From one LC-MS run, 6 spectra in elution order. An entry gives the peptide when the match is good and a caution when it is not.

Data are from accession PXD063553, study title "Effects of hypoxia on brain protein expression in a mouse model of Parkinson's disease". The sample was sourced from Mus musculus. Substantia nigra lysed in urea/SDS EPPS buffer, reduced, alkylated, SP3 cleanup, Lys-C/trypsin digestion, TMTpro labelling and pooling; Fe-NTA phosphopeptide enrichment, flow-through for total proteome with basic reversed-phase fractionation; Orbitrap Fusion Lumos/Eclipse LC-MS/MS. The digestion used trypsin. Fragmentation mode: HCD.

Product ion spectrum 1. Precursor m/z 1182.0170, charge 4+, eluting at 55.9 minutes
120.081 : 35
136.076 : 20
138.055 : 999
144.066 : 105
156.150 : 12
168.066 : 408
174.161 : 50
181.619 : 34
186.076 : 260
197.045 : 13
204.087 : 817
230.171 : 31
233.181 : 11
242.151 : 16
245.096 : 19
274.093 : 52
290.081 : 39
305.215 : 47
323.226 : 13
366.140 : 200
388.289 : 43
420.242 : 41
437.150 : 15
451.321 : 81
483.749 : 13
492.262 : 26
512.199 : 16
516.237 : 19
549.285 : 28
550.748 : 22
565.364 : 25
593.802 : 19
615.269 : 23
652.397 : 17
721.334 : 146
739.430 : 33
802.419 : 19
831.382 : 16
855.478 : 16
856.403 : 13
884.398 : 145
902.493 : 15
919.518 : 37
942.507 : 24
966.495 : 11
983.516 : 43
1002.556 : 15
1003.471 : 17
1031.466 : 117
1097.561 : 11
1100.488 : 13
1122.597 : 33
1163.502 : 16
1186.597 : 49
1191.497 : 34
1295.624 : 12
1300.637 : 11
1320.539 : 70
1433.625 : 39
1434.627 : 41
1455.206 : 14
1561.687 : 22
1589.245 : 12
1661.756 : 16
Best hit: none found

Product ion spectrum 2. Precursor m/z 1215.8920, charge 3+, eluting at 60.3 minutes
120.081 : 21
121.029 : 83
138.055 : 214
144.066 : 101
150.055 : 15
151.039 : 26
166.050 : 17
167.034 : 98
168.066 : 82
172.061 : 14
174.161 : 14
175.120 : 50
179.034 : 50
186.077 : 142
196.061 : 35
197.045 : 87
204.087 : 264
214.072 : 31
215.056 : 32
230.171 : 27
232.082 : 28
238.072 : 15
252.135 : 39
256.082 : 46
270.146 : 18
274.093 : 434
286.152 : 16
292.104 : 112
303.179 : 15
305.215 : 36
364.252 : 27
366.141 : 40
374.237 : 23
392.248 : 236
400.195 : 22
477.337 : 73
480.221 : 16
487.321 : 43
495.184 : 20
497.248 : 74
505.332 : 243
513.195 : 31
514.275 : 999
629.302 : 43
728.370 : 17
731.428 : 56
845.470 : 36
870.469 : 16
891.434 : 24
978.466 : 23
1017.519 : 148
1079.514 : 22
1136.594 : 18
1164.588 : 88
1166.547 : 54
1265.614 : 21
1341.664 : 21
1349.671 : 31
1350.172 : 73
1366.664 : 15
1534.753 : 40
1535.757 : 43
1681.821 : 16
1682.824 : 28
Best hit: (+304.21)-SLPENGDFPATVSTSYVDPNQR with O-linked sugar of composition HexNAc1Hex1NeuAc2 (+947.323 Da); the site is not settled 0.90
Labelled peaks: 120.081 (imm F), 138.055 (HexNAc fragment oxonium), 144.066 (HexNAc fragment oxonium), 168.066 (HexNAc-2H2O oxonium), 175.120 (y(1)), 186.077 (HexNAc-H2O oxonium), 204.087 (HexNAc oxonium), 252.135 (int(PAT-H2O)), 270.146 (int(PAT)), 274.093 (NeuAc-H2O oxonium), 286.152 (y(2)-NH3), 292.104 (NeuAc oxonium), 303.179 (y(2)), 305.215 (whole tag), 364.252 (a(1)), 366.141 (HexHexNAc oxonium), 392.248 (b(1)), 400.195 (y(3)-NH3), 477.337 (a(2)), 487.321 (b(2)-H2O), 497.248 (y(4)-NH3), 505.332 (b(2)), 513.195 (int(PENGD)), 514.275 (y(4)), 629.302 (y(5)), 728.370 (y(6)), 731.428 (b(4)), 845.470 (b(5)), 891.434 (y(7)), 978.466 (y(8)), 1017.519 (b(7)), 1079.514 (y(9)), 1136.594 (a(8)), 1164.588 (b(8)), 1166.547 (y(10)), 1265.614 (y(11)), 1349.671 (Y0^2), 1350.172 (Y0^2 13C), 1366.664 (y(12)), 1534.753 (y(14)), 1535.757 (y(14) 13C), 1681.821 (y(15)), 1682.824 (y(15) 13C)

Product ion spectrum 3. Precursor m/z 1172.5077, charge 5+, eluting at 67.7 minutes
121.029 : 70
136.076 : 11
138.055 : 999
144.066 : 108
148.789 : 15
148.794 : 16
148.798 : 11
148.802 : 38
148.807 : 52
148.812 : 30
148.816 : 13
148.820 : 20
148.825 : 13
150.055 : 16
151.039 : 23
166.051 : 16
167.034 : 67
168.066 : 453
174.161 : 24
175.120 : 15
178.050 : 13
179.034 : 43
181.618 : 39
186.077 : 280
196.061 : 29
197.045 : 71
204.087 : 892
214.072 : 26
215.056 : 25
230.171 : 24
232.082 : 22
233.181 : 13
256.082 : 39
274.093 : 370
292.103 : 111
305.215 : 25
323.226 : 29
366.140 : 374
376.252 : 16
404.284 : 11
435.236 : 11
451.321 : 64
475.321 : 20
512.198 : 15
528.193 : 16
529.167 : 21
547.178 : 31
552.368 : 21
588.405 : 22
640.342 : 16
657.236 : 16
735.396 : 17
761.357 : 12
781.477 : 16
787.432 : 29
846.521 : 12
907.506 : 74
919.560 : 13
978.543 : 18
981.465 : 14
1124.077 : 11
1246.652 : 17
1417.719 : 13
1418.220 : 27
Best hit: no confident match

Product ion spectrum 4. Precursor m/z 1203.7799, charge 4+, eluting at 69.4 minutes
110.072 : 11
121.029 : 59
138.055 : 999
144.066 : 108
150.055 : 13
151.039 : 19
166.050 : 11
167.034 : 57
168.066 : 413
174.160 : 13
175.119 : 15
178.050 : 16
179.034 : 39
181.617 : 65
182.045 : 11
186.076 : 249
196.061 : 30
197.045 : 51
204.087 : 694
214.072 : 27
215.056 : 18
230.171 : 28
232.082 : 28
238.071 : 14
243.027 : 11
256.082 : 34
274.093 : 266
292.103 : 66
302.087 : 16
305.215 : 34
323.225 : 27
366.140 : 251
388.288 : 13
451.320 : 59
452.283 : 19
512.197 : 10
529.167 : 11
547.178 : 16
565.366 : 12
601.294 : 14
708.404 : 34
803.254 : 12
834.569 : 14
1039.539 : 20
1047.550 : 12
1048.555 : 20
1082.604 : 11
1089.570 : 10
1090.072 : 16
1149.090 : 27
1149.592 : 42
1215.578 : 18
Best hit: (+304.21)-FLN(+2715.96)VTPNVEVNVEC(+57.02)R with an M+2 precursor 0.90
Explained intensity: 79%; Bonds covered: 4 of 14; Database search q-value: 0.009
Labelled peaks: 138.055 (HexNAc fragment oxonium), 144.066 (HexNAc fragment oxonium), 168.066 (HexNAc-2H2O oxonium), 175.119 (y(1)), 186.076 (HexNAc-H2O oxonium), 204.087 (HexNAc oxonium), 274.093 (NeuAc-H2O oxonium), 292.103 (NeuAc oxonium), 305.215 (whole tag), 366.140 (HexHexNAc oxonium), 452.283 (b(1)), 512.197 (HexHexNAcFuc oxonium), 565.366 (b(2)), 1047.550 (Y0^2), 1149.090 (Y1^2), 1149.592 (Y1^2 13C), 1215.578 (y(10))

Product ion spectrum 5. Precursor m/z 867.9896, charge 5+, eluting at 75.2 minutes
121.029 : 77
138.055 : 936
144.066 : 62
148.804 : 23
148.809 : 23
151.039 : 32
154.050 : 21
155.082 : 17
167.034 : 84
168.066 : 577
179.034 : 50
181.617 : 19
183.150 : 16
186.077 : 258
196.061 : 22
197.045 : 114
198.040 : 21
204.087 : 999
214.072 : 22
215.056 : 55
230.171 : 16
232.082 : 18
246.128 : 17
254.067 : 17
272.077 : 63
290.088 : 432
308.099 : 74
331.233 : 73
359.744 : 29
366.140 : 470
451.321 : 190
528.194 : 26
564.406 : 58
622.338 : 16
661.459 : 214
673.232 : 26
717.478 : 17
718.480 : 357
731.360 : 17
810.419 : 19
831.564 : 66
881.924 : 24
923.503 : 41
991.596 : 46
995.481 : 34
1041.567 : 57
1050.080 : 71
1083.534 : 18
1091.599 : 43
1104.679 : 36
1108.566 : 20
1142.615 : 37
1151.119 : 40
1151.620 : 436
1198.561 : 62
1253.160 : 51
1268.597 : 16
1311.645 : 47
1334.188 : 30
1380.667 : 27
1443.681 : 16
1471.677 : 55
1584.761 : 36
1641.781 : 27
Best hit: (+304.21)-N(+2236.76)STLC(+57.02)DLC(+57.02)IGPLK(+304.21) 0.90
Explained intensity: 81%; Bonds covered: 7 of 12; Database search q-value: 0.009
Labelled peaks: 138.055 (HexNAc fragment oxonium), 144.066 (HexNAc fragment oxonium), 155.082 (int(GP)), 168.066 (HexNAc-2H2O oxonium), 186.077 (HexNAc-H2O oxonium), 204.087 (HexNAc oxonium), 290.088 (NeuGc-H2O oxonium), 308.099 (NeuGc oxonium), 331.233 (y(3)^2), 359.744 (y(4)^2), 366.140 (HexHexNAc oxonium), 451.321 (y(1)), 528.194 (Hex2HexNAc oxonium), 564.406 (y(2)), 661.459 (y(3)), 718.480 (y(4)), 831.564 (y(5)), 991.596 (y(6)), 995.481 (b(6)), 1050.080 (Y0^2), 1104.679 (y(7)), 1108.566 (b(7)), 1151.620 (Y1^2), 1253.160 (Y2^2), 1268.597 (b(8)), 1334.188 (Y3^2)

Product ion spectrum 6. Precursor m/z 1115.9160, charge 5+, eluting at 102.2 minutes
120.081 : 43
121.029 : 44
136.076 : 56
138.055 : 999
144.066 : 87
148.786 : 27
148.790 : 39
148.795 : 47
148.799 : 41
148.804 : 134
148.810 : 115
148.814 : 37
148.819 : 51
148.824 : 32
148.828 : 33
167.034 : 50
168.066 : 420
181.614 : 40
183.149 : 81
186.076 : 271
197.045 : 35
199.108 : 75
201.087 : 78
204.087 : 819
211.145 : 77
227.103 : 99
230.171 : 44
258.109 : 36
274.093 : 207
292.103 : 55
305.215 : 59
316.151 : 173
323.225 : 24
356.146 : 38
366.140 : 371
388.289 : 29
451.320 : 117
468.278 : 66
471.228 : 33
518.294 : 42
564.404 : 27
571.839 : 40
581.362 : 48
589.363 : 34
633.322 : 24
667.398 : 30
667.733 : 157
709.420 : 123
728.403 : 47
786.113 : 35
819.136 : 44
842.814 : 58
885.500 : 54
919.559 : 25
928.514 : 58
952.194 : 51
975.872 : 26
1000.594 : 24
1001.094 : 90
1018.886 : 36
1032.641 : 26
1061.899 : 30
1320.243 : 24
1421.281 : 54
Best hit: not identified